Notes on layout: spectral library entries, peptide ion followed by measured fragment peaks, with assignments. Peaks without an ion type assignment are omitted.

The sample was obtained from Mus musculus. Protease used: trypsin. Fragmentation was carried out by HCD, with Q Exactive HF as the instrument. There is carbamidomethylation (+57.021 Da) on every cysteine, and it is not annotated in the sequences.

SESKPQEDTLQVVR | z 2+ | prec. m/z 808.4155
175.119 (I=9) <y_1>
189.087 (I=4) <a_2>
217.082 (I=10) <b_2>
274.186 (I=3) <y_2>
304.113 (I=8) <b_3>
373.253 (I=3) <y_3>
414.194 (I=5) <b_4-H2O>
432.206 (I=4) <b_4>
501.314 (I=3) <y_4>
592.817 (I=8) <y_10++>
656.859 (I=5) <y_11++>
700.379 (I=8) <y_12++>
715.445 (I=9) <y_6>
830.469 (I=6) <y_7>
959.509 (I=7) <y_8>
1087.570 (I=4) <y_9>
1167.608 (I=2) <y_10-NH3>
1184.624 (I=100) <y_10>
Match probability: 99%